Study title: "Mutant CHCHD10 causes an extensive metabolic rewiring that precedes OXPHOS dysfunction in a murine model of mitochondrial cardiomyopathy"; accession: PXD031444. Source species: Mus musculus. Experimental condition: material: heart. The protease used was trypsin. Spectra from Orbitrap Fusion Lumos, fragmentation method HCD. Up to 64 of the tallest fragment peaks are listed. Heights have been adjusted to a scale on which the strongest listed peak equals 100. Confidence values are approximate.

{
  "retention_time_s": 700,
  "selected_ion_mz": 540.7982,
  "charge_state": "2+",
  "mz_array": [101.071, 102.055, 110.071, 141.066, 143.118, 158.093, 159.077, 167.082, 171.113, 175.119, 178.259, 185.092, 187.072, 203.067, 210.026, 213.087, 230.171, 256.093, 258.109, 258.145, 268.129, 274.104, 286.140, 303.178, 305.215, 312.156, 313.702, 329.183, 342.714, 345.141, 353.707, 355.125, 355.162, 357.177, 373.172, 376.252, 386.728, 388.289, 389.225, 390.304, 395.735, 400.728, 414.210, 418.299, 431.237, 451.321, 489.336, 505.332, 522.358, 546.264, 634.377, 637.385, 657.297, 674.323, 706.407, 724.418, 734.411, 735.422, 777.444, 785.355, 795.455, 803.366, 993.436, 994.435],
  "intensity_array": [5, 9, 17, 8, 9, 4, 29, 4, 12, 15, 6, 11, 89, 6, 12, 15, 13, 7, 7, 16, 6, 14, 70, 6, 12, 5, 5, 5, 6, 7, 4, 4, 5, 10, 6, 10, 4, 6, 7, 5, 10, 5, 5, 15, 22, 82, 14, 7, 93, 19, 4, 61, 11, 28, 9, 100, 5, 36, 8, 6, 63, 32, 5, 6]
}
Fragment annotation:
* 451.32 = y1 +K(+304.21)
* 522.36 = y2 +A
* 637.39 = y3 +D
* 724.42 = y4 +S
* 795.46 = y5 +A
* 187.07 = b2 +GE
* 286.14 = b3 +V
* 357.18 = b4 +A
* 505.33 = y2-17
* 706.41 = y4-18
* 353.71 = y4-18^2+
* 777.44 = y5-18
* 389.23 = y5-18^2+
* 268.13 = b3-18
* 159.08 = a2
* 258.15 = a3
* 329.18 = a4
* 143.12 = int. VA-28
* 171.11 = int. VA
* 203.07 = int. SD
* 256.09 = int. ASD-18
* 274.10 = int. ASD
* 345.14 = int. ASDA
* 373.17 = int. VASD
* 102.06 = E immonium
* 305.22 = cleaved tag
Rank 1: GEVASDAK(+304.21)
Posterior probability: 99%
PTMs: a TMTpro tag on K8; Chemical formula: C39[13C]7H78N10[15N]2O17; Mass error: +3.2 ppm; Intensity explained: 65%; Source protein: Galectin-1 (Lgals1, P16045); Taxon: Mus musculus; Measured neutral mass: 1079.582 Da